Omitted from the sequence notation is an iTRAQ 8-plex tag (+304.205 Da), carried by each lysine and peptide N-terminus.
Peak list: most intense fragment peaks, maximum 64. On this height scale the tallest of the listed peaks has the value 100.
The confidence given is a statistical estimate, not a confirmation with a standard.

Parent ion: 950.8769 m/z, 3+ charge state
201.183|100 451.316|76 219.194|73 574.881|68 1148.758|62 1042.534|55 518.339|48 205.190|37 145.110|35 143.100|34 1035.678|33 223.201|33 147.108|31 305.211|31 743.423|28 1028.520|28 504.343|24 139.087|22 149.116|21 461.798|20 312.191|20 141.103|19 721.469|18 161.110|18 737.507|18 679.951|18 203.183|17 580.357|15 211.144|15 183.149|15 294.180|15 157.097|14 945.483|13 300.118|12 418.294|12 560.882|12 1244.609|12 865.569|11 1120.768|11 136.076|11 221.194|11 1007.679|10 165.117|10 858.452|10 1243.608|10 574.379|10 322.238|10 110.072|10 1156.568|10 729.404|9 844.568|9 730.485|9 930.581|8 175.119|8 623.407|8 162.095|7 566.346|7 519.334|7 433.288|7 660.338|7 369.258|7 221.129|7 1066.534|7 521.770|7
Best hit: KQGLLPLTFSNPSDYEK at M+1
Posterior probability: 0.90
Competing matches: -
PTMs: only the fixed ones; Theoretical neutral mass: 2848.6103 Da; Matched intensity: 51%; Backbone bonds with an ion: 15 of 16; Precursor neutral mass: 2849.609 Da (M+1 peak)
Matched peaks: 451.316 [y1] | 580.357 [y2] | 743.423 [y3] | 858.452 [y4] | 945.483 [y5] | 1042.534 [y6] | 521.770 [y6^2] | 1156.568 [y7] | 1243.608 [y8] | 737.507 [b1] | 369.258 [b1^2] | 865.569 [b2] | 433.288 [b2^2] | 461.798 [b3^2] | 1035.678 [b4] | 518.339 [b4^2] | 1148.758 [b5] | 574.881 [b5^2] | 623.407 [b6^2] | 679.951 [b7^2] | 721.469 [b8-H2O^2] | 1007.679 [a4] | 1120.768 [a5] | 183.149 [internal-LP-CO] | 211.144 [internal-LP] | 294.180 [internal-PLT-H2O] | 300.118 [internal-PSD] | 312.191 [internal-PLT] | 136.076 [Y immonium] | 305.211 [tag ion] | 1244.609 [y8+i]

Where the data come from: The sample comes from Acanthochromis polyacanthus. Digest: trypsin. Measurements were performed with Q Exactive HF as the instrument.